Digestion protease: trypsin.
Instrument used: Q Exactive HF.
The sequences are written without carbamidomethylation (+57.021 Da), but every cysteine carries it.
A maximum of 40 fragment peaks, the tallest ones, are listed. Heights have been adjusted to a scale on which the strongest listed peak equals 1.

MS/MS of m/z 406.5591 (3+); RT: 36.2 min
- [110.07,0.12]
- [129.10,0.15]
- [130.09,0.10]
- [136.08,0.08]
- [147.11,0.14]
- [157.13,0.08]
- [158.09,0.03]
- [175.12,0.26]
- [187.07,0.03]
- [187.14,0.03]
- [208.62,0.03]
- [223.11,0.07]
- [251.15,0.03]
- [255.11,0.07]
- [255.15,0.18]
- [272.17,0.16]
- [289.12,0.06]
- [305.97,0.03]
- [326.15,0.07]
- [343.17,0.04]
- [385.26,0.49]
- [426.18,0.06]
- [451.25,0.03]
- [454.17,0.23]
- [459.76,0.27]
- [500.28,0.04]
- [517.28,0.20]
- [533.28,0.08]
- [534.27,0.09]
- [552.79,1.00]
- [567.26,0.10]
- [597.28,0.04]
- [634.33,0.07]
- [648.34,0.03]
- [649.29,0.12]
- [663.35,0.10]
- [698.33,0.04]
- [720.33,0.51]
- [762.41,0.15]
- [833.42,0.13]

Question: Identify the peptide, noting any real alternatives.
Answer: IADRVYDIPR (prob. 0.99)

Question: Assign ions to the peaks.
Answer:
552.79 → y9 2+
385.26 → y3
459.76 → y7 2+
175.12 → y1
517.28 → y8 2+
255.15 → y2-NH3
272.17 → y2
762.41 → y6
833.42 → b7
663.35 → y5
534.27 → internal DRVY
157.13 → a2
136.08 → imm Y
343.17 → internal ADR
500.28 → y4
158.09 → y1-NH3
451.25 → y7-NH3 2+
187.07 → internal AD

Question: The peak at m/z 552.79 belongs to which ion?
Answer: At m/z 552.79: y9 2+, corresponding to the last 9 residues (ADRVYDIPR), charge 2+.

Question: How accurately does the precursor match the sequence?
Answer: Expected m/z 406.5594; deviation -0.8 ppm.